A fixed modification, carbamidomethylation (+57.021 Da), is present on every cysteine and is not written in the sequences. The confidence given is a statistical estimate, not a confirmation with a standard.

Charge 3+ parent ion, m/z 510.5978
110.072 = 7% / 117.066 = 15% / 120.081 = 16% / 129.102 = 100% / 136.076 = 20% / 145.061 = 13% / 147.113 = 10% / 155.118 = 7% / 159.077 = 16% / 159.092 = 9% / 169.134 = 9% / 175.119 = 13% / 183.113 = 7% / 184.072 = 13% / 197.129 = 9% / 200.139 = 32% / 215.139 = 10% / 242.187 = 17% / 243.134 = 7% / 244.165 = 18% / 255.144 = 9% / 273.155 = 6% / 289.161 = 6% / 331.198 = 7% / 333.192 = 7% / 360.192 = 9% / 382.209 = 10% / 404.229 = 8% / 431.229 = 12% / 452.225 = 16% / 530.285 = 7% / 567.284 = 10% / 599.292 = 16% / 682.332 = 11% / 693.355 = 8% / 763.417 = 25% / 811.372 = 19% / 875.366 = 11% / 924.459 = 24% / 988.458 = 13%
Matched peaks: [(175.119, "y1+"), (289.161, "y2+"), (452.225, "y3+"), (599.292, "y4+"), (875.366, "y6+"), (988.458, "y7+"), (693.355, "y11++"), (145.061, "b2+"), (682.332, "y5-CH4SO+"), (811.372, "y6-CH4SO+"), (924.459, "y7-CH4SO+"), (184.072, "b3-H2O+"), (117.066, "a2+"), (120.081, "imm. F"), (136.076, "imm. Y")]
Best hit: GSGVLKIEM(+15.99)FYNR
Chance of being right: 99%
PTMs: oxidation on M9
Theoretical neutral mass: 1528.7708 Da
Precursor error: +0.5 ppm
Cleavages seen: 7 of 12
Precursor neutral mass: 1528.772 Da
Order taken from the database: G1-S2, G3-K6, E8-M9

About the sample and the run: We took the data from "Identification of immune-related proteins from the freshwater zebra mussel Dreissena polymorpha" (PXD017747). This one is from Dreissena polymorpha. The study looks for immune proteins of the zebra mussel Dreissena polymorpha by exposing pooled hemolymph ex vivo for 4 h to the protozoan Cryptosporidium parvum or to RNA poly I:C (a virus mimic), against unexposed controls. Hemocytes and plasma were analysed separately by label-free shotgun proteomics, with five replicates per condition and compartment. The digesting enzyme was trypsin. The instrument was Q Exactive HF.